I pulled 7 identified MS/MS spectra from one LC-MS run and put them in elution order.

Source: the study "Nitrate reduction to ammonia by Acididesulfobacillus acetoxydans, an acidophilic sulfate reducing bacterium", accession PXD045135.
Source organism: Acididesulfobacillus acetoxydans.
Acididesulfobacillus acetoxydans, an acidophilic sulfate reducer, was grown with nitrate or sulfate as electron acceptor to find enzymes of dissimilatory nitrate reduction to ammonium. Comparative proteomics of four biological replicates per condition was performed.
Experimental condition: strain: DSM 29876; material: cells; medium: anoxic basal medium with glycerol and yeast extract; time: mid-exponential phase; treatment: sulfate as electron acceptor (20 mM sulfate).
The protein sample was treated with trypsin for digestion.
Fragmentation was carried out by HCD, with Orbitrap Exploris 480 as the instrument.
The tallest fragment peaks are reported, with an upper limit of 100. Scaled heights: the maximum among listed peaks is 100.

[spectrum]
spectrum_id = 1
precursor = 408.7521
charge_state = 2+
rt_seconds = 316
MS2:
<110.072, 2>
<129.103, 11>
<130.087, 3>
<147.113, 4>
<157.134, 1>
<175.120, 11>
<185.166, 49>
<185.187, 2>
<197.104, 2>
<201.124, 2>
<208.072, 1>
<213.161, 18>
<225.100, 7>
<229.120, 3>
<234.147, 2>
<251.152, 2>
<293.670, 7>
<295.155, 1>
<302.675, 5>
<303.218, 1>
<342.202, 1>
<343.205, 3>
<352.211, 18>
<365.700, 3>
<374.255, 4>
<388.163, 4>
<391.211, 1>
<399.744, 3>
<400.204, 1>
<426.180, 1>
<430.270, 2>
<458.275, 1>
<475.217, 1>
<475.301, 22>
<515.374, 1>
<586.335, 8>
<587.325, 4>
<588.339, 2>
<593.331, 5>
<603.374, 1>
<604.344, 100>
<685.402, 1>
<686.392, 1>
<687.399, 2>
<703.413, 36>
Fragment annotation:
175.120,y1
185.166,a2
201.124,internal-VE-CO
213.161,b2
229.120,internal-VE
293.670,y5-H2O²⁺
302.675,y5²⁺
303.218,y2
342.202,b3
343.205,y6-H2O²⁺
352.211,y6²⁺
374.255,y3
399.744,precursor-H2O²⁺
458.275,y4-NH3
475.301,y4
586.335,y5-H2O
604.344,y5
685.402,y6-H2O
686.392,y6-NH3
703.413,y6
Match: IVETAKR
Estimated confidence: 99%

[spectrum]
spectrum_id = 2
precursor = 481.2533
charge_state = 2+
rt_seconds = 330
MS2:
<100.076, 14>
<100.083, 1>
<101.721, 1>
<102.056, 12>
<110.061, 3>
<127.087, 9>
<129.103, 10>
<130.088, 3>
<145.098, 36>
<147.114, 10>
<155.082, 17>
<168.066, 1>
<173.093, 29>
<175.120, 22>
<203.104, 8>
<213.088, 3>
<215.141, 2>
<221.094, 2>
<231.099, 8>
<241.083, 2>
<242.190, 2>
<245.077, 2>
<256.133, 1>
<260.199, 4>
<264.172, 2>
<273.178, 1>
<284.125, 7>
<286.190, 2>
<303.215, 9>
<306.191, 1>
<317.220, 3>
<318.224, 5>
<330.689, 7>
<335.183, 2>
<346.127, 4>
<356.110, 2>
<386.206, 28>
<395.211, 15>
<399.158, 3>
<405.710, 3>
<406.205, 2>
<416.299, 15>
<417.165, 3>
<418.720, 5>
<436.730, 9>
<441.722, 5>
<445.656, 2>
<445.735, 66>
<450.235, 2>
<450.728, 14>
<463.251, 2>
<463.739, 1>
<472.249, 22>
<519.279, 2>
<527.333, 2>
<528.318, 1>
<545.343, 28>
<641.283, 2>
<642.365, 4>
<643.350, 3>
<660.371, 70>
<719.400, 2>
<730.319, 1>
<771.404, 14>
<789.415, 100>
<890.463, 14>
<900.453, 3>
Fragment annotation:
102.056,immonium E
145.098,a2
155.082,b2-H2O
173.093,b2
175.120,y1
203.104,internal-TE-CO
213.088,internal-TE-H2O
231.099,internal-TE
242.190,internal-LK
245.077,internal-ED
264.172,y4-H2O²⁺
273.178,y4²⁺
284.125,b3-H2O
286.190,y2-NH3
303.215,y2
330.689,y5²⁺
346.127,internal-TED
386.206,y6-H2O²⁺
395.211,y6²⁺
416.299,y3
417.165,b4
436.730,y7-H2O²⁺
445.735,y7²⁺
472.249,precursor-H2O²⁺
527.333,y4-H2O
528.318,y4-NH3
545.343,y4
641.283,b6-H2O
642.365,y5-H2O
643.350,y5-NH3
660.371,y5
771.404,y6-H2O
789.415,y6
890.463,y7
Match: ATEDELKR
Estimated confidence: 99%

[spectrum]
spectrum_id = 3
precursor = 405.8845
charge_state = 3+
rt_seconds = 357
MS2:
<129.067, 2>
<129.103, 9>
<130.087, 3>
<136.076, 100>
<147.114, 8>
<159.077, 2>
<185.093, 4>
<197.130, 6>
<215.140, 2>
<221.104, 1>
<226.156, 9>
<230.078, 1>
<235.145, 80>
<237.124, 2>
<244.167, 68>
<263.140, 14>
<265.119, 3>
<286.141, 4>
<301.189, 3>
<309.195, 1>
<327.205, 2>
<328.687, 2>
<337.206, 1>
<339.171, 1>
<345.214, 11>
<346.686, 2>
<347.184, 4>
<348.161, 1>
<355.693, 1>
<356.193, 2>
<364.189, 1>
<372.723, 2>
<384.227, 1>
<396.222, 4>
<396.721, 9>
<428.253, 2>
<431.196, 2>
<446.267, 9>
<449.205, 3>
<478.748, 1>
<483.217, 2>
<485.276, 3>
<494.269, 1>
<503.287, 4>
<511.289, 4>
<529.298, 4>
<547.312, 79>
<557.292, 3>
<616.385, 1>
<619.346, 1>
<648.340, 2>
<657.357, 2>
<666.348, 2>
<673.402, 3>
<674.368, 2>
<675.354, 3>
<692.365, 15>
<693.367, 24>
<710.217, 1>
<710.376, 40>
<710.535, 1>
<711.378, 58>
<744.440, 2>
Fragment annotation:
129.103,y1-H2O
130.087,y1-NH3
147.114,y1
215.140,a2
337.206,y7²⁺
339.171,b3-H2O
372.723,y8²⁺
478.748,y10-NH3²⁺
616.385,y6
673.402,y7
744.440,y8
Match: EINDAGGINGKK
Estimated confidence: 90%
Another precursor seems to contribute: VYTTTPK, charge 2, m/z 405.23; its peaks: y2 244.167, b2 263.140, y3 345.214, b3 364.189, y4 446.267, y5 547.312, y6 710.376

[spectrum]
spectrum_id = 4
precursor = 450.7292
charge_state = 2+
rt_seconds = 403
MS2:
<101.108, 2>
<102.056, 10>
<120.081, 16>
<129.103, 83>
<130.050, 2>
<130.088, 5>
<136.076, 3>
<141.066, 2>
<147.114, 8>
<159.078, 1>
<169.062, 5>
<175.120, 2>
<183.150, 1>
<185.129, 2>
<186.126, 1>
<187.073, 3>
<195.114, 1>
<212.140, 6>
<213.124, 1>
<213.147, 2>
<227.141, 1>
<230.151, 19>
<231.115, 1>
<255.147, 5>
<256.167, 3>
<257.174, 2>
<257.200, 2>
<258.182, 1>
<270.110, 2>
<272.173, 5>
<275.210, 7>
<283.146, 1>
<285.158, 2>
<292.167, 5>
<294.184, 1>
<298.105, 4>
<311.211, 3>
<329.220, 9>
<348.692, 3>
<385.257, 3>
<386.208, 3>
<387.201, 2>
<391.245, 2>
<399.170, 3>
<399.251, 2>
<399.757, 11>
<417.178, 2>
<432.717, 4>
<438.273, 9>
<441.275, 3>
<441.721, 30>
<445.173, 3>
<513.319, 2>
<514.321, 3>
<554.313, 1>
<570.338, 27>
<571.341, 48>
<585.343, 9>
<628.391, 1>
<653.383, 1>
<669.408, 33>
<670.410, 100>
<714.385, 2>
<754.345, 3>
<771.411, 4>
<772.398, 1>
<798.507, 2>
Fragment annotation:
101.108,immonium K
102.056,a1
120.081,immonium F
129.103,y1-H2O
130.088,y1-NH3
136.076,immonium Y
147.114,y1
159.078,a2
169.062,b2-H2O
187.073,b2
257.200,y2-H2O
258.182,y2-NH3
275.210,y2
298.105,b3-H2O
348.692,y5-H2O²⁺
386.208,y6²⁺
438.273,y3
441.721,precursor-H2O²⁺
445.173,b4-H2O
585.343,y4
714.385,y5
754.345,b6
771.411,y6
Match: EGEFYKK
Estimated confidence: 99%
Another precursor seems to contribute: TKVGQIPR, charge 2, m/z 449.78; its peaks: y1 175.120, b2 230.151, y2 272.173, b3 329.220, y3 385.257, y4 513.319, y5 570.338, y6 669.408

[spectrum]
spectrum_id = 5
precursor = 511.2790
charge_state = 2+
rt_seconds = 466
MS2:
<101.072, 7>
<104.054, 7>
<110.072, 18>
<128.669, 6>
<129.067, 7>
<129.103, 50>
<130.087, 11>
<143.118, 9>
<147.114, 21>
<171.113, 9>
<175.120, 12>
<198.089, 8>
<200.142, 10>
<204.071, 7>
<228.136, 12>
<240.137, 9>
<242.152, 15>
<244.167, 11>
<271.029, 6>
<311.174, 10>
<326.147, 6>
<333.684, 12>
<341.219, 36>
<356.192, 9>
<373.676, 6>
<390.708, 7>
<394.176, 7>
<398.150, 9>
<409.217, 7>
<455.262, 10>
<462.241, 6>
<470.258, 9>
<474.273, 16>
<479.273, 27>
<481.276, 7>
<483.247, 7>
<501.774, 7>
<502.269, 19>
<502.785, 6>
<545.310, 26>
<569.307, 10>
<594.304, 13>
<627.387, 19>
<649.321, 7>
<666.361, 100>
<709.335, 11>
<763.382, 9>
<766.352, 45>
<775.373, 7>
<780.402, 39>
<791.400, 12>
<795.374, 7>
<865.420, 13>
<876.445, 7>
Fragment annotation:
101.072,a2
129.067,b2
129.103,y1-H2O
130.087,y1-NH3
143.118,internal-GL-CO
147.114,y1
171.113,internal-GL
200.142,internal-LN-CO
228.136,internal-LN
242.152,b3
244.167,y2
326.147,internal-NPN
333.684,y6²⁺
341.219,y3
356.192,b4
390.708,y7²⁺
455.262,y4
502.269,precursor-H2O²⁺
569.307,y5
666.361,y6
763.382,y7-NH3
780.402,y7
Match: AGLNPNNPPK
Estimated confidence: 99%
Another precursor seems to contribute: GTVGDNAAYR, charge 2, m/z 512.25; its peaks: y1 175.120, y5 594.304, y6 709.335, y7 766.352, y8 865.420

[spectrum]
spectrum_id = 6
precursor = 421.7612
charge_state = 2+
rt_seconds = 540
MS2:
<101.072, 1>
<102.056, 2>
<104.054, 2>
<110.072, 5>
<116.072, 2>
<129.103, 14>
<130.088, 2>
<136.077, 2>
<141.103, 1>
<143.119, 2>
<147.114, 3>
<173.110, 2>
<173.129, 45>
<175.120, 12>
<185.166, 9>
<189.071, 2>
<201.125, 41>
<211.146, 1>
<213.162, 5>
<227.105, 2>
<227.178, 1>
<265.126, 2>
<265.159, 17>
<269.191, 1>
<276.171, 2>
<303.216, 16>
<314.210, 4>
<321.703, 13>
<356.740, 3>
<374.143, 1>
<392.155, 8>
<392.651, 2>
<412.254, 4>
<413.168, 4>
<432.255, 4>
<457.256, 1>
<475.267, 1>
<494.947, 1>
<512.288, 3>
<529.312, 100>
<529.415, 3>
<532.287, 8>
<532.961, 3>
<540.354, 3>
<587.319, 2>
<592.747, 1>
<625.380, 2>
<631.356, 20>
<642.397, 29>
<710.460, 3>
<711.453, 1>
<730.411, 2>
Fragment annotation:
102.056,immonium E
173.129,a2
175.120,y1
201.125,b2
211.146,internal-LP
227.105,internal-PE
227.178,internal-LL
265.159,y4²⁺
303.216,y2
314.210,b3
321.703,y5²⁺
432.255,y3
512.288,y4-NH3
529.312,y4
642.397,y5
Match: SLLPEKR
Estimated confidence: 98%

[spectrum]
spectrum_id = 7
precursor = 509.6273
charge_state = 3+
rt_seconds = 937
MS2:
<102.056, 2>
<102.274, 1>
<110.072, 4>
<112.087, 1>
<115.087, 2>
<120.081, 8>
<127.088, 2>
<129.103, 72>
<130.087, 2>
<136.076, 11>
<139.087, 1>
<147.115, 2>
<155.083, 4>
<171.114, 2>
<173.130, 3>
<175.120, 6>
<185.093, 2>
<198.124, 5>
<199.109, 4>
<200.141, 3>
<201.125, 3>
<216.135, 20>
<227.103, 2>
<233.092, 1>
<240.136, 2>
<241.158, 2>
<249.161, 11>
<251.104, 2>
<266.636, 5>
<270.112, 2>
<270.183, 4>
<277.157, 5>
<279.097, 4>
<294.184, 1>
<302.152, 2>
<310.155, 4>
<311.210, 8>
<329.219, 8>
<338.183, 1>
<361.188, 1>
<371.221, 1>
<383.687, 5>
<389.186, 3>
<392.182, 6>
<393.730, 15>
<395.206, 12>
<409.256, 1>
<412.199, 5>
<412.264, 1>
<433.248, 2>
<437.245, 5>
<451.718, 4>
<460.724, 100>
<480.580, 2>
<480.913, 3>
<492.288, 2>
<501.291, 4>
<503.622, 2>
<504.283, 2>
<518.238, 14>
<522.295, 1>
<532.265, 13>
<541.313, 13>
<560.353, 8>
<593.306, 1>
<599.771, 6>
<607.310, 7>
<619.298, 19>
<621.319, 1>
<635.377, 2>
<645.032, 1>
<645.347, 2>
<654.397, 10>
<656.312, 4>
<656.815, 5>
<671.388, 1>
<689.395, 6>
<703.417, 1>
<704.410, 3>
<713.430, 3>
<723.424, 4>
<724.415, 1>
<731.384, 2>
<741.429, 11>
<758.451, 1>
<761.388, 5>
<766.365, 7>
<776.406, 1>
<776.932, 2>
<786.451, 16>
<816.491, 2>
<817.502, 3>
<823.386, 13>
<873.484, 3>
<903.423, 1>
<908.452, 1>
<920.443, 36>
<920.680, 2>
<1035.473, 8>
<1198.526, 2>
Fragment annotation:
102.056,immonium E
112.087,immonium R-NH3
127.088,b2-NH3²⁺
175.120,y1
198.124,b4-NH3²⁺
371.221,b7²⁺
393.730,y7²⁺
412.264,b4
437.245,y8²⁺
503.622,precursor-H2O³⁺
541.313,b5
560.353,y5
654.397,b6
671.388,y6-H2O
689.395,y6
713.430,a7
723.424,b7-H2O
741.429,b7
786.451,y7
873.484,y8
Match: RLAAELSPEGLSKR
Estimated confidence: 99%
Another precursor seems to contribute: SKLYDPGFSHGYR, charge 3, m/z 509.59; its peaks: b2 216.135, b3 329.219, y2 338.183, y3 395.206, b4 492.288, y4 532.265, b5 607.310, y5 619.298, b7 761.388, y6 766.365, y7 823.386, b8 908.452, y8 920.443, y9 1035.473